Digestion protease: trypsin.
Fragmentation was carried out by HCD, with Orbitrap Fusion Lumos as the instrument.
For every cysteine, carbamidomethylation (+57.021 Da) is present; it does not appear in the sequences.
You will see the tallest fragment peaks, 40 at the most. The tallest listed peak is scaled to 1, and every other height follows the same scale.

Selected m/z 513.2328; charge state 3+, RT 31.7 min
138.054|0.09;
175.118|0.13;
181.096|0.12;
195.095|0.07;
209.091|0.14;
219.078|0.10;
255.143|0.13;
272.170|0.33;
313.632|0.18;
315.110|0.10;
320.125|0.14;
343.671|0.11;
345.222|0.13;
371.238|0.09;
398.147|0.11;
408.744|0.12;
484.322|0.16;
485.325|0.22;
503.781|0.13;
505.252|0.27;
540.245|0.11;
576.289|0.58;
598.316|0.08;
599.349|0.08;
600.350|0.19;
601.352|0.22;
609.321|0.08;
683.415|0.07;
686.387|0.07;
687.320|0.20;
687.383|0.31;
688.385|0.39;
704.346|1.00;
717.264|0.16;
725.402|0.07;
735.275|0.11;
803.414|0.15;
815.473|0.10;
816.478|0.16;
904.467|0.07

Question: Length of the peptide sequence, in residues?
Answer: Peptide length = 14 residues.

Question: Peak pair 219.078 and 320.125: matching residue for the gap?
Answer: The interval measures 101.047 and matches threonine (T), residue mass 101.048.

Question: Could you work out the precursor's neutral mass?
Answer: Using (m/z − 1.00728) × 3, the mass is 1536.677 Da.

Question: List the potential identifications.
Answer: {"AM[+15.9949]TPGCTVQACGLR": 0.99}

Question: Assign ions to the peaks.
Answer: 175.118 is y1 | 219.078 is b2 | 315.110 is internal-PGC | 320.125 is b3 | 345.222 is y3 | 505.252 is y4 | 576.289 is y5 | 687.320 is y6-NH3 | 704.346 is y6 | 717.264 is b7-H2O | 735.275 is b7 | 803.414 is y7 | 904.467 is y8

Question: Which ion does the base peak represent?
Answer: The signal at m/z 704.346 is annotated y6: the last 6 residues (QACGLR), charge 1+.

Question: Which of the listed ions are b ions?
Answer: b2, b3 and b7.

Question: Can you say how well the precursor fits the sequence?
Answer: Using the theoretical m/z of 513.2355, one obtains an error of -5.3 ppm.